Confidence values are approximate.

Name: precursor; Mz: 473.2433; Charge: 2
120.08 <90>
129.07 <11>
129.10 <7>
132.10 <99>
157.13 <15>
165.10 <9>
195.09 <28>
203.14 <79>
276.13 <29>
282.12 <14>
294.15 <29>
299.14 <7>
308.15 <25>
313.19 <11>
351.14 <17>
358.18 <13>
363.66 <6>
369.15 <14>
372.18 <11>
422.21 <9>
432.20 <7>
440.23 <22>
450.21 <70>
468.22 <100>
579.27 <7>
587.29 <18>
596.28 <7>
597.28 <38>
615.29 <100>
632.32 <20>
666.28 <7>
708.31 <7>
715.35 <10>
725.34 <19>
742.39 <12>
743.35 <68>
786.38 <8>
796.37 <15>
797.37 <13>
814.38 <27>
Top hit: GHSSVFQAL, 0.99
Calculated monoisotopic mass: 944.4716 Da; Precursor mass error: +0.5 ppm; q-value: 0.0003; Order not fixed by the main ion series: G1-H2
Interpreted peaks:
b5: 468.22
b6: 615.29
y1: 132.10
F immonium: 120.08
y2: 203.14
b5-H2O: 450.21
b7: 743.35
b6-H2O: 597.28
int FQ: 276.13
b2: 195.09
b8: 814.38
b6++: 308.15
a5: 440.23
b7-H2O: 725.34
a6: 587.29
b4-H2O: 351.14
b8-H2O: 796.37
b4: 369.15
b3: 282.12
b8-NH3: 797.37
b7++: 372.18
y3-H2O: 313.19
a7: 715.35
b6-H2O++: 299.14
b7-NH3++: 363.66

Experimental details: Sample source (organism): Homo sapiens. The sample: extract: HLA-I bound peptides (immunoprecipitation). These are peptides measured without any protease digest. Fragmentation: HCD; instrument: Orbitrap Fusion Lumos.